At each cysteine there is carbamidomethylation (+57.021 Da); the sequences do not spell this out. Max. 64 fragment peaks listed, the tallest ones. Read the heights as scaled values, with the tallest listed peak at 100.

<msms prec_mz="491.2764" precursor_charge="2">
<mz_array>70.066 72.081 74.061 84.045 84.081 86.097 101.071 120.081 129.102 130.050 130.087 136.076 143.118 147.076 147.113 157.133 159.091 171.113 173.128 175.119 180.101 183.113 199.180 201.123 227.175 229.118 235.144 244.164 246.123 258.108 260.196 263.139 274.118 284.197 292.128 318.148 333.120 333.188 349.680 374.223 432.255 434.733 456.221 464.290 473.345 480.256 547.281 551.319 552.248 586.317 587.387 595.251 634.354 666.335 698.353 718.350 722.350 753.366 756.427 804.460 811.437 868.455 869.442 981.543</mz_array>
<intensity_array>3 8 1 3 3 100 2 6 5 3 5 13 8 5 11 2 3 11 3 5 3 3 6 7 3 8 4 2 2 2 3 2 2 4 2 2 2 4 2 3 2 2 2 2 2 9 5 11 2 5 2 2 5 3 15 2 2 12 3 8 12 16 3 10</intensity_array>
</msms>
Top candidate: LGLM(ox)SGFIK (0.99)
Intensity explained: 62%
Bonds covered: 7 of 8
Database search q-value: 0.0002
Neutral mass: 980.538 Da
Peak assignments: {"84.08": "imm K-NH3", "86.10": "imm L/I", "120.08": "imm F", "129.10": "y1-H2O", "130.09": "y1-NH3", "143.12": "a2", "147.11": "y1", "171.11": "b2", "260.20": "y2", "274.12": "SGF-H2O internal", "284.20": "b3", "292.13": "SGF internal", "318.15": "GLM(ox) internal", "349.68": "y6^2", "434.73": "y8^2", "464.29": "y4", "551.32": "y5", "634.35": "y6-CH4SO", "698.35": "y6", "722.35": "b7", "804.46": "y8-CH4SO", "811.44": "y7", "868.46": "y8", "981.54": "p"}

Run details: Organism(s): Arabidopsis thaliana. Experimental condition: strain: Col-0; material: root; treatment: biotin 150 µM, 1 h; extract: streptavidin pull-down of biotinylated proteins. Digestion was done with trypsin. The instrument in this experiment was Q Exactive HF. The peak lists were processed by MaxQuant, which moves fragments of known charge to their 1+ m/z.